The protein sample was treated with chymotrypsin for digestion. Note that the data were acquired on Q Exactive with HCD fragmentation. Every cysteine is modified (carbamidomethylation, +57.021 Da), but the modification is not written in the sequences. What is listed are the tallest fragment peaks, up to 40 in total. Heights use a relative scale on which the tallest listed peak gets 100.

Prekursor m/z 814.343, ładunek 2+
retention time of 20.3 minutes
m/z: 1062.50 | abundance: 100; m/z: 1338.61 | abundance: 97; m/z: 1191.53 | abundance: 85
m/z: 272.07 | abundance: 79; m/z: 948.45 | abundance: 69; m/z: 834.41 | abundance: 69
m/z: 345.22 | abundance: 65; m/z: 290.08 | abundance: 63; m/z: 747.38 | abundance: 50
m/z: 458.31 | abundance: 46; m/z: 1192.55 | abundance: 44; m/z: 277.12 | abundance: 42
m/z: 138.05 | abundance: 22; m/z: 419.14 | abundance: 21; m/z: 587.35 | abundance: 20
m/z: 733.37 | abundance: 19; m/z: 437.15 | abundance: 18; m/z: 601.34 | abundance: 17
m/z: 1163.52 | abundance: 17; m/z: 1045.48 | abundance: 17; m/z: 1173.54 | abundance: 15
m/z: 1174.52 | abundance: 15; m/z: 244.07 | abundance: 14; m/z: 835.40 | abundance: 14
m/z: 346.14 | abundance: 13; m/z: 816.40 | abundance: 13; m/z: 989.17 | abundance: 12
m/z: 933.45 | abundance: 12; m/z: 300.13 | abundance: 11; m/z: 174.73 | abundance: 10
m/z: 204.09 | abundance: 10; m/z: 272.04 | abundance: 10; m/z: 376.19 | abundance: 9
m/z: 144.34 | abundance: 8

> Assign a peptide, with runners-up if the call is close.
1. ECFENNSCEIRGL: firm, 99%

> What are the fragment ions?
345.22,y(3)
458.31,y(4)
587.35,y(5)
747.38,y(6)
834.41,y(7)
948.45,y(8)
1062.50,y(9)
1191.53,y(10)
1338.61,y(11)
290.08,b(2)
437.15,b(3)
816.40,y(7)-18
1045.48,y(9)-17
1173.54,y(10)-18
1174.52,y(10)-17
272.07,b(2)-18
419.14,b(3)-18
277.12,internal-FE